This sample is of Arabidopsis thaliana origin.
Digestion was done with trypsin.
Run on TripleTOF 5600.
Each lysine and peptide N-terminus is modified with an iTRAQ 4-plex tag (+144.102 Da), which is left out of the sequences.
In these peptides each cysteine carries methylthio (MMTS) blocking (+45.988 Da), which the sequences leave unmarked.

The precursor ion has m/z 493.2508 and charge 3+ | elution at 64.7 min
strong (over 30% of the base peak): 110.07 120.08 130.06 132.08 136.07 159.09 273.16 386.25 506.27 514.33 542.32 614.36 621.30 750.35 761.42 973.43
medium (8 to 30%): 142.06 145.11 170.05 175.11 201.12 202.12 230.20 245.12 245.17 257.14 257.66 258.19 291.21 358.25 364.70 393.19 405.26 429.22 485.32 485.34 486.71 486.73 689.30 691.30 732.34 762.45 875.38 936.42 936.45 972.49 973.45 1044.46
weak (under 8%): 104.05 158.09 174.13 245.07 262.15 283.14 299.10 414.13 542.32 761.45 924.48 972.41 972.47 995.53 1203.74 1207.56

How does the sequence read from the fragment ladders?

Precursor neutral mass is 1476.731 Da (m/z 493.2508, charge state 3+).

For the y series, read from the C-terminus and start from water plus a proton (19.018):
y2 262.15: +243.13 = a mass that would fit R + S
y3 393.19: +131.04 = M
y4 506.27: +113.08 = L/I
y5 621.30: +115.03 = D
y6 750.35: +129.05 = E
y7 936.42: +186.07 = W
Subtracting the last y ion from MH+: 541.32 = an unread stretch

b ladder from the N-terminus, baseline proton = 1.007:
b1 258.19: +257.18 = L/I with the terminal +144.10
b2 405.26: +147.07 = F
b3 542.32: +137.06 = H
b ion 972.47: +430.15 = an unread stretch

Sequence with mass gaps: LFHWEDLM[243.13 Da]. Leu and Ile weigh the same, so both are written L.

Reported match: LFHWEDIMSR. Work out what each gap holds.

Gap 243.13 -> SR (243.133)
Calculated mass 1476.731 Da; observed 1476.731 Da.

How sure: confident
Interpreted peaks: 104.05 -> imm(M) | 230.20 -> a1+ | 245.12 -> y2-NH3+ | 258.19 -> b1+ | 262.15 -> y2+ | 364.70 -> b4++ | 393.19 -> y3+ | 405.26 -> b2+ | 429.22 -> b5++ | 486.73 -> b6++ | 506.27 -> y4+ | 514.33 -> a3+ | 542.32 -> b3+ | 621.30 -> y5+ | 732.34 -> y6-H2O+ | 750.35 -> y6+ | 936.42 -> y7+ | 972.47 -> b6+